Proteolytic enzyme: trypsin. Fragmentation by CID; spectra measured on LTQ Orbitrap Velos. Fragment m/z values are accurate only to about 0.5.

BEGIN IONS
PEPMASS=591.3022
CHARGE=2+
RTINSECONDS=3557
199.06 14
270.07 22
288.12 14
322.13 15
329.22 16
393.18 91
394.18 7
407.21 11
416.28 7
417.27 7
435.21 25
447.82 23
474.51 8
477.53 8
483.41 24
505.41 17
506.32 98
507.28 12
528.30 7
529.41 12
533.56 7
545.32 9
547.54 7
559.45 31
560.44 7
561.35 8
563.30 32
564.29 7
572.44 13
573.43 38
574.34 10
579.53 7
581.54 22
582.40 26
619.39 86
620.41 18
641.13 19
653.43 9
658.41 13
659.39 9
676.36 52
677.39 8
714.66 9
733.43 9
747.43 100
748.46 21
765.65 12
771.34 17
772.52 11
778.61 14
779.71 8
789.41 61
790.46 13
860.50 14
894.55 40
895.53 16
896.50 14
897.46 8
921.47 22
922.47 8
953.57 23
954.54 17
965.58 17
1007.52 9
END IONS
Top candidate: DTAFQILAM(ox)R - 99%
Modifications: oxidation on M9; Chemical formula: C51H84N14O16S; Calculated monoisotopic mass: 1180.5910 Da; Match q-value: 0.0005
Explained peaks: y_2 at 322.13, y_3 at 393.18, y_4 at 506.32, y_5 at 619.39, y_6 at 747.43, y_7 at 894.55, y_7^2+ at 447.82, y_8 at 965.58, y_8^2+ at 483.41, b_3 at 288.12, b_4 at 435.21, b_5 at 563.30, b_6 at 676.36, b_7 at 789.41, b_8 at 860.50, b_9 at 1007.52, b_2-H2O at 199.06, b_3-H2O at 270.07, b_5-H2O at 545.32, b_6-H2O at 658.41, b_7-H2O at 771.34, a_4 at 407.21, precursor-H2O^2+ at 582.40, y_3 iso1 at 394.18, y_4 iso1 at 507.28, b_5 iso1 at 564.29, y_5 iso1 at 620.41, b_6 iso1 at 677.39, y_6 iso1 at 748.46, b_7-H2O iso1 at 772.52, b_7 iso1 at 790.46, y_7 iso1 at 895.53